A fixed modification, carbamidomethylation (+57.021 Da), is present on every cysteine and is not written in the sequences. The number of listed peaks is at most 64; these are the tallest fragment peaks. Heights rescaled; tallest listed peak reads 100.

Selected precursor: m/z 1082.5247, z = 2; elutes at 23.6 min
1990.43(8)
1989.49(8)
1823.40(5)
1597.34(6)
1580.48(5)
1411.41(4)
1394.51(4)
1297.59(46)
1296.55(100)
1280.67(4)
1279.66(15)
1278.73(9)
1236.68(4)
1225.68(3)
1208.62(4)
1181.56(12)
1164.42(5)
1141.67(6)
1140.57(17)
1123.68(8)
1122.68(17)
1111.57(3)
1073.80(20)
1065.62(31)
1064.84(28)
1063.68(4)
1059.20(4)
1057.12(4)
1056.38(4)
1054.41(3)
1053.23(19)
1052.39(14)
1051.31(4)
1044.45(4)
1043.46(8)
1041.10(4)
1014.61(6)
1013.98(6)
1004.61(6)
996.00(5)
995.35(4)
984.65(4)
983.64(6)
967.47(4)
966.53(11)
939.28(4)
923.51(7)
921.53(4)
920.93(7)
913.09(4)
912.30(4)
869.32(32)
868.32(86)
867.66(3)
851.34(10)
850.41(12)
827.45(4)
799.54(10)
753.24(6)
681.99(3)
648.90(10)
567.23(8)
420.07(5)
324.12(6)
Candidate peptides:
1. HWNEWDANQPQLQSVRR, probability 99%
Mass error: -0.5 ppm; Share of listed intensity explained: 64%; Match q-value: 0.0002; Protein: Beta-crystallin B3 (Crybb3, P02524); Protein positions: 180-196; Species: Rattus norvegicus; Stretches of unproven order: N3-E4, P10-R17
Peak annotations:
ion	m/z
b2	324.12
b3-18	420.07
b4	567.23
y11(2+)	648.90
b5	753.24
y13(2+)	799.54
b6-18	850.41
b6	868.32
b6+i	869.32
y15(2+)	920.93
b7	939.28
y8-17	966.53
y8-17+i	967.47
y8	983.64
y8+i	984.65
y16(2+)	1013.98
b8	1053.23
b8+i	1054.41
precursor-18(2+)	1073.80
y9	1111.57
b9-17	1164.42
b9	1181.56
y10-17	1208.62
y10	1225.68
y11-18 or b10	1278.73
y11-17	1279.66
y11-17+i	1280.67
y11	1296.55
y11+i	1297.59

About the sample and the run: The biological source of the sample is Rattus norvegicus. The study tests whether topical eye drops of DHED, a retina-targeted prodrug of 17β-estradiol, protect visual function and the retinal proteome after optic nerve crush in ovariectomized middle-aged female Brown Norway rats. Retinas from crushed and contralateral eyes of sham-operated rats, crushed eyes of ovariectomized rats given DHED or vehicle, and retinas of young intact females as a reference were analysed by label-free shotgun proteomics. Sample details: strain: Brown Norway; material: retina. Digestion was done with trypsin. The spectra were recorded on LTQ Orbitrap Velos. Fragment tolerance: 0.5 m/z.